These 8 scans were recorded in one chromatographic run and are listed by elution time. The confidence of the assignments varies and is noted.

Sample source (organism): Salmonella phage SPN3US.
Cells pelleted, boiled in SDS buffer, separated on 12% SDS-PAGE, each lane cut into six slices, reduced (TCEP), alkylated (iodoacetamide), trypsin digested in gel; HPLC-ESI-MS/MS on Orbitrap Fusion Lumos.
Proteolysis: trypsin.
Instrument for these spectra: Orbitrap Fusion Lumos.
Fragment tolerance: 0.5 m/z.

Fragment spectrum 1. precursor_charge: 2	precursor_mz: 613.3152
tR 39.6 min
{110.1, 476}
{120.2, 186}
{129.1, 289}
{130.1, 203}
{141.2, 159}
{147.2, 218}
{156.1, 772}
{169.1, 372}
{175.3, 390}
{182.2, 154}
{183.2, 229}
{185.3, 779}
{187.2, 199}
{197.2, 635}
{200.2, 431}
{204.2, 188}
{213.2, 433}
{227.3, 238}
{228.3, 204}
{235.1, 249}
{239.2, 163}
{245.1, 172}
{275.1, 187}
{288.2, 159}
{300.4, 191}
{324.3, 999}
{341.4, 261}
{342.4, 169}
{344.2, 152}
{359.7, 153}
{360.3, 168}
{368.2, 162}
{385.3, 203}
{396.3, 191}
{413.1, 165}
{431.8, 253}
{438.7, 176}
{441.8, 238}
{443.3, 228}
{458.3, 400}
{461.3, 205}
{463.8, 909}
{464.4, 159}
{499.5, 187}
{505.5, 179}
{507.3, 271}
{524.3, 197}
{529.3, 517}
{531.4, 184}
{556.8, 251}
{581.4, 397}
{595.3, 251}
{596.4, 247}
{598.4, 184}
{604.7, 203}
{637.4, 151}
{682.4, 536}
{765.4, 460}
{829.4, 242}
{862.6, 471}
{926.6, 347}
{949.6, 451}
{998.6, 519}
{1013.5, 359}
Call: (+26.02)-LGFNAVHHPAH
Confidence: 80%
Other possibilities: IVSPM(+15.99)TGYVSR (prob. 5%)
Peak labels, taking the likeliest candidate: 156.1 y1 +H, 227.3 y2 +A, 324.3 y3 +P, 461.3 y4 +H, 598.4 y5 +H, 441.8 y8++ +NAV, 197.2 b2 +(+26.02)-LG, 344.2 b3 +F, 458.3 b4 +N, 529.3 b5 +A, 765.4 b7 +VH, 443.3 y4-H2O, 169.1 a2, 110.1 H immonium, 120.2 F immonium

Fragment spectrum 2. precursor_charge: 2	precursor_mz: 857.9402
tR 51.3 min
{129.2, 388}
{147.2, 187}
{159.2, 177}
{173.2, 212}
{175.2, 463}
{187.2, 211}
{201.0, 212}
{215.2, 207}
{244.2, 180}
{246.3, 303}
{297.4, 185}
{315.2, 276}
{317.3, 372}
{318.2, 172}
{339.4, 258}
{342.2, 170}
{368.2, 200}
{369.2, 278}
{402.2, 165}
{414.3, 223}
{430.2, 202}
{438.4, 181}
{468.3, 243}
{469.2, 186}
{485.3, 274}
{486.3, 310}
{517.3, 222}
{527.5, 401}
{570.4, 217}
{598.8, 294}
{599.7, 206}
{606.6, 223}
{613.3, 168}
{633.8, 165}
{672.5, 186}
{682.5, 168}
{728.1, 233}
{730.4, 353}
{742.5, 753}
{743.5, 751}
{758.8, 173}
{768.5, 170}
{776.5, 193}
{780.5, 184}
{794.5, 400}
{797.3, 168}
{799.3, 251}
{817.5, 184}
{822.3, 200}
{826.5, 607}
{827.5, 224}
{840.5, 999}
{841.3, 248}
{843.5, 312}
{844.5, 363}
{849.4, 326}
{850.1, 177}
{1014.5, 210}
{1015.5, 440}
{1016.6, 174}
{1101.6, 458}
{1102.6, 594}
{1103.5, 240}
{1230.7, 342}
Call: LSVNAQSGN(+0.98)TPQSLAAR
Confidence: 50%
Other possibilities: LSVNAQSGNTPQ(+0.98)SLAAR (prob. 40%)
Peak labels, taking the likeliest candidate: 175.2 y1 +R, 246.3 y2 +A, 317.3 y3 +A, 430.2 y4 +L, 517.3 y5 +S, 742.5 y7 +PQ, 843.5 y8 +T, 1015.5 y10 +GN(+0.98), 1102.6 y11 +S, 1230.7 y12 +Q, 201.0 b2 +LS, 414.3 b4 +VN, 485.3 b5 +A, 613.3 b6 +Q, 826.5 y8-NH3, 468.3 b5-NH3, 682.5 b7-H2O, 173.2 a2, 672.5 a7, 827.5 y8-NH3 M+1, 1016.6 y10 M+1, 1103.5 y11 M+1

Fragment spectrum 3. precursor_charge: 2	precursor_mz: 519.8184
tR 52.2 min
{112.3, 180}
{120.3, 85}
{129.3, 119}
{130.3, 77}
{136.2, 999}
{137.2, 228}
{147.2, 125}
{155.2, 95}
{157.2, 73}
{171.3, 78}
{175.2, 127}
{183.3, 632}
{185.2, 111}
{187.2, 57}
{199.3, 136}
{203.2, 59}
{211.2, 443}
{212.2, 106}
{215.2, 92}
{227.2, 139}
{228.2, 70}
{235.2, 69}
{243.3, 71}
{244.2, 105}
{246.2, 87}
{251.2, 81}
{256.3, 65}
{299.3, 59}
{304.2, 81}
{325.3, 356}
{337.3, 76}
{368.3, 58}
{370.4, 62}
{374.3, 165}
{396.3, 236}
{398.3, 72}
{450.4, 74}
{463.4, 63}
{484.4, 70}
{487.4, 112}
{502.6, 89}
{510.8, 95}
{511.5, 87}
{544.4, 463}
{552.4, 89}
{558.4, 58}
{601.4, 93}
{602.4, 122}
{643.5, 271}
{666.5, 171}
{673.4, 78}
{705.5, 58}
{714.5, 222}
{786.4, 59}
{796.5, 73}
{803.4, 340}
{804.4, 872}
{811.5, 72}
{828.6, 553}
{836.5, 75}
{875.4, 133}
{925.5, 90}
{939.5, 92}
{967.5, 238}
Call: (+26.02)-LANAVGIGAVK
Confidence: 80%
Peak labels: 147.2 y1 +K, 246.2 y2 +V, 374.3 y4 +GA, 487.4 y5 +I, 244.2 y5++, 544.4 y6 +G, 643.5 y7 +V, 714.5 y8 +A, 828.6 y9 +N, 450.4 y10++ +A, 211.2 b2 +(+26.02)-LA, 325.3 b3 +N, 396.3 b4 +A, 552.4 b6 +VG, 129.3 y1-H2O, 299.3 y3-H2O, 811.5 y9-NH3, 705.5 b8-NH3, 112.3 a1, 183.3 a2, 368.3 a4, 510.8 precursor-H2O++

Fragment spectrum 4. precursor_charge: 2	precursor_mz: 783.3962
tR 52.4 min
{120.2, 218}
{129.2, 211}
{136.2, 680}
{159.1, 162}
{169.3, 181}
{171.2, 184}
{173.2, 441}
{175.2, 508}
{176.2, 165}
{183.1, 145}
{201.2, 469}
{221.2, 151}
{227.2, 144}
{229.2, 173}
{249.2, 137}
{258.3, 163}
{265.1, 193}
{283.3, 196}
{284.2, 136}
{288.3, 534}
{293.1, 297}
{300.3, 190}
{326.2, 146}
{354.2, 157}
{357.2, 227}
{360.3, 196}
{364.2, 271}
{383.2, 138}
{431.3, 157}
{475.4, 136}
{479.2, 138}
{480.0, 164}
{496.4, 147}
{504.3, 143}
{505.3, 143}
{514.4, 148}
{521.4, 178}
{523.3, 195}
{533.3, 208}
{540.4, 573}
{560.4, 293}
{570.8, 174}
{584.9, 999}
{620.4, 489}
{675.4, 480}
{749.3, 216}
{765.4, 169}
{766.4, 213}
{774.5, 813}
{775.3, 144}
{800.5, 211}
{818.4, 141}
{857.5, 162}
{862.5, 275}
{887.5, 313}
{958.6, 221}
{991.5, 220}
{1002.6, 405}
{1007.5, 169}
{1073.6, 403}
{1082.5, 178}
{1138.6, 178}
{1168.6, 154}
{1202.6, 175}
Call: SLYEADLVDEAK(+57.02)R
Confidence: 90%
Theoretical neutral mass: 1564.7733 Da
Peak labels: 175.2 y1 +R, 360.3 y2 +K(+57.02), 431.3 y3 +A, 560.4 y4 +E, 675.4 y5 +D, 887.5 y7 +LV, 1002.6 y8 +D, 1073.6 y9 +A, 1202.6 y10 +E, 201.2 b2 +SL, 364.2 b3 +Y, 183.1 b2-H2O, 173.2 a2, 136.2 Y immonium

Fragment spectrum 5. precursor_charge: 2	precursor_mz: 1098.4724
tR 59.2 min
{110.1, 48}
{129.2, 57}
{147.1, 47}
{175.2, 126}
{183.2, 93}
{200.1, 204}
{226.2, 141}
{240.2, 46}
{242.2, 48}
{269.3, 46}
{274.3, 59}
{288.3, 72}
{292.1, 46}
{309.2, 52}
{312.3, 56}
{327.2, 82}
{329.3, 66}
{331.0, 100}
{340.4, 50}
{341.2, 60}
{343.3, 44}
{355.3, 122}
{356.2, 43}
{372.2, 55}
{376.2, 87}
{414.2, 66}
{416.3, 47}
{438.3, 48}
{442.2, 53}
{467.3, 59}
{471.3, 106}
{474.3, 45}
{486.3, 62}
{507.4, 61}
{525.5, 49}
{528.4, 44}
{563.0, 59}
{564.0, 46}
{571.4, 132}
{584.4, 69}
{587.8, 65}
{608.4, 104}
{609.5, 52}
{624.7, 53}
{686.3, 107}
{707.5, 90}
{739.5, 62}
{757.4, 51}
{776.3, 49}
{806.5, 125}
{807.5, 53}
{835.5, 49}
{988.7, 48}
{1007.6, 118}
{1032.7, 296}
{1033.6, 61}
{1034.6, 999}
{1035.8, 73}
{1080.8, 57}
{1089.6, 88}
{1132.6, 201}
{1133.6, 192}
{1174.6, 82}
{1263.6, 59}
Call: AQMC(+57.02)SPQEMPNDVVTMNSR with an M+1 precursor
Confidence: 99%
Theoretical neutral mass: 2193.9275 Da
Peak labels: 175.2 y1 +R, 376.2 y3 +NS, 507.4 y4 +M, 608.4 y5 +T, 707.5 y6 +V, 806.5 y7 +V, 1132.6 y10 +PND, 1263.6 y11 +M, 200.1 b2 +AQ, 331.0 b3 +M, 183.2 b2-NH3, 474.3 b4-NH3, 609.5 y5 M+1, 807.5 y7 M+1

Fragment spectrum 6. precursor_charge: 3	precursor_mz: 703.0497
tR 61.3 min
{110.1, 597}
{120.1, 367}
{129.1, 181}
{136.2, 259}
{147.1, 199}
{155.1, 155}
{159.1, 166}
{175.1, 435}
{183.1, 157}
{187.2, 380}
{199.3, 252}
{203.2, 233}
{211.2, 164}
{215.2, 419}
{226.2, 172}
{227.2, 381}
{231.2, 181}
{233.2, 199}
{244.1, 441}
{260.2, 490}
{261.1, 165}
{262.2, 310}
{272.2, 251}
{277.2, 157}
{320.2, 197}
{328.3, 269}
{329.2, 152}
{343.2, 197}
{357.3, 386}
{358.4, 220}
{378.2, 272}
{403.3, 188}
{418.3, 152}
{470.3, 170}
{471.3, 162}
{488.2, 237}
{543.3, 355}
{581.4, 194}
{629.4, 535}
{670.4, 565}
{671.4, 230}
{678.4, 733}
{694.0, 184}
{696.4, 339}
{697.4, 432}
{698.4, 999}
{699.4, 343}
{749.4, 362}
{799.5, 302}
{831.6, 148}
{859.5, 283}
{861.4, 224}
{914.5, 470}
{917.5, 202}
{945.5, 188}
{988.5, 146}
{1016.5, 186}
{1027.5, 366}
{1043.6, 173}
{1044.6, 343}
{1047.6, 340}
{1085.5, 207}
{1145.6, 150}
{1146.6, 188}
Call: YSTRPPEILLTHPLPESR with an M+1 precursor
Confidence: 70%
Peak labels: 175.1 y1 +R, 262.2 y2 +S, 488.2 y4 +PE, 698.4 y6 +PL, 418.3 y7++ +H, 831.6 b7, 694.0 y12-H2O++, 233.2 b2-H2O, 470.3 y4-H2O or b12+++, 110.1 H immonium, 136.2 Y immonium, 699.4 y6 M+1

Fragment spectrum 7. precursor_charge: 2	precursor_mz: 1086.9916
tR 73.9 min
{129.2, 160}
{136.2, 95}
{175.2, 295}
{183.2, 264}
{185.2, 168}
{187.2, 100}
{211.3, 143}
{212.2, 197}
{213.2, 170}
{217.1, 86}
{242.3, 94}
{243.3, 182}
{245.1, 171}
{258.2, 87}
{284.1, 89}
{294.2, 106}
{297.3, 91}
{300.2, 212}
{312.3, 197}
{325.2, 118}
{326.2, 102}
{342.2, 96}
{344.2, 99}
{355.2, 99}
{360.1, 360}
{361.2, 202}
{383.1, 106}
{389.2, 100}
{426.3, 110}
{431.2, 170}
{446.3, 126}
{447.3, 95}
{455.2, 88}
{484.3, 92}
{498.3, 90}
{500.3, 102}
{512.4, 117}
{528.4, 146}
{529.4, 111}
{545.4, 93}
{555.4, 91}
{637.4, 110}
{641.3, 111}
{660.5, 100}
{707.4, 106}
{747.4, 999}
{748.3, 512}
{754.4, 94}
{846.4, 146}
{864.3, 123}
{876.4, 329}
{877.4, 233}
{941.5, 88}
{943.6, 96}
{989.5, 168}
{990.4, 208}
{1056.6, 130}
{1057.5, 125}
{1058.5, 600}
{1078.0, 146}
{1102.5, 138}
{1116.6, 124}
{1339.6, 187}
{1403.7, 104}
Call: DEDAPITAEQLLEPC(+57.02)EGER with an M+1 precursor
Confidence: 99%
Theoretical neutral mass: 2170.9688 Da
Peak labels: 175.2 y1 +R, 361.2 y3 +GE, 747.4 y6 +PC(+57.02)E, 876.4 y7 +E, 989.5 y8 +L, 1102.5 y9 +L, 245.1 b2 +DE, 360.1 b3 +D, 431.2 b4 +A, 641.3 b6 +PI, 344.2 y3-NH3, 342.2 b3-H2O, 217.1 a2, 500.3 a5, 748.3 y6 M+1, 877.4 y7 M+1

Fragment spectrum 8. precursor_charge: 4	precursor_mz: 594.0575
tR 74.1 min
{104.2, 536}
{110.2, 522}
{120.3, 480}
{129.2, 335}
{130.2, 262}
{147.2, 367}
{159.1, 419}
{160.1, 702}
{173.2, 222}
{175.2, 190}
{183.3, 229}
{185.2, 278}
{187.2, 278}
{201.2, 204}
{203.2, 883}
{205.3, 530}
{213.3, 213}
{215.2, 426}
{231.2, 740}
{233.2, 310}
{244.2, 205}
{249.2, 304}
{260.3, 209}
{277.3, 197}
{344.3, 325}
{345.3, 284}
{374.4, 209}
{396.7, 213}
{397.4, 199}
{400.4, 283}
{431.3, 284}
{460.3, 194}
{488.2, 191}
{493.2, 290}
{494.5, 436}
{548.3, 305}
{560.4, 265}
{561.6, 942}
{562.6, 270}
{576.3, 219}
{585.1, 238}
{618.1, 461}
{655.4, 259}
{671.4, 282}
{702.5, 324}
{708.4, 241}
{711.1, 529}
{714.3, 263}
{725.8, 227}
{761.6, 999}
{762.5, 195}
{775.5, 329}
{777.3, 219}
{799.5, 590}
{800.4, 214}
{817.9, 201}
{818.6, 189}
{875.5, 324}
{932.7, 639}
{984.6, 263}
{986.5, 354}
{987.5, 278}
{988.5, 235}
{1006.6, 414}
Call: MTEFDNLTWLHGKPQGSGLLK with an M+1 precursor
Confidence: 99%
Theoretical neutral mass: 2371.1995 Da
Peak labels: 147.2 y1 +K, 260.3 y2 +L, 187.2 y3++ +L, 702.5 y7, 799.5 y8 +P, 400.4 y8++, 984.6 y10 +GK, 493.2 y10++, 561.6 y11++ +H, 618.1 y12++ +L, 711.1 y13++ +W, 761.6 y14++ +T, 817.9 y15++ +L, 875.5 y16++ +N, 932.7 y17++ +D, 671.4 y18+++ +F, 233.2 b2 +MT, 129.2 y1-H2O, 205.3 a2, 714.3 y19+++ or b12-H2O++, 104.2 M immonium, 110.2 H immonium, 120.3 F immonium, 159.1 W immonium, 800.4 y8 M+1